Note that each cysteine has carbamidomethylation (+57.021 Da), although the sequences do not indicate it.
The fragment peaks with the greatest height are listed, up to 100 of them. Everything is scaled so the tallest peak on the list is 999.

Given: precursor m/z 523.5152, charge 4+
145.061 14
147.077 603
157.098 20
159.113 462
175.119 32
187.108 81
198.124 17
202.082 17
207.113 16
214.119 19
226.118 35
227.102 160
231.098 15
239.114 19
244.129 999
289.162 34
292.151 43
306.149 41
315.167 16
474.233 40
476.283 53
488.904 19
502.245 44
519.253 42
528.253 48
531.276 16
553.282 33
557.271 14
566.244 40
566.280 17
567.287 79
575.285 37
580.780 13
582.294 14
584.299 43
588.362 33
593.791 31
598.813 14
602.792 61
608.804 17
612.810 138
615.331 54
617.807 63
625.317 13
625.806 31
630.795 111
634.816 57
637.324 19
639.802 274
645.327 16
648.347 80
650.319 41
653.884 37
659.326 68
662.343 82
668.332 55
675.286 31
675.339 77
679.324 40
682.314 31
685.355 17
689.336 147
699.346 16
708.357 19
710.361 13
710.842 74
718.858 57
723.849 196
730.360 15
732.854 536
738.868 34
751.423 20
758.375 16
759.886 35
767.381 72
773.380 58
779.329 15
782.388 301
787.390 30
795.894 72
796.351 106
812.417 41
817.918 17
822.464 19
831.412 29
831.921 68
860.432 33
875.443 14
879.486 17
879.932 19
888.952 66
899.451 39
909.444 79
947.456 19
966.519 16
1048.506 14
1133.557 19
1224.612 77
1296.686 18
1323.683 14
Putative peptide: SVGAGHFRSPHTTEVVGGAPQ
P(correct): 99%
Next best: none in contention
PTMs: none
Elemental formula: C90H139N29O29
Calculated monoisotopic mass: 2090.0293 Da
Precursor mass error: +1.1 ppm
Cleavages seen: 14 of 20
Order not shown by the fragments: S1-V2, G5-R8, P10-H11, A19-P20
What each peak is: {"y1": 147.077, "b2": 187.108, "b3": 244.129, "b4": 315.167, "b8": 812.417, "b9": 899.451, "b11": 1133.557, "b11++": 567.287, "b12++": 617.807, "b13++": 668.332, "b14++": 732.854, "b14+++": 488.904, "b15++": 782.388, "b16++": 831.921, "b17++": 860.432, "b18++": 888.952, "y2-NH3": 227.102, "b3-H2O": 226.118, "b12-H2O++": 608.804, "b13-H2O++": 659.326, "b14-H2O++": 723.849, "b15-H2O++": 773.380, "b18-H2O++": 879.932, "a2": 159.113, "prec-NH3++++": 519.253, "int VG": 157.098, "int VGG": 214.119, "int TE": 231.098, "int HT": 239.114}

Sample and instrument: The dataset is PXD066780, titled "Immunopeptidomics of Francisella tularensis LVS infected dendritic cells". The spectra come from peptides that were not subjected to protease digestion. Instrument = Q Exactive.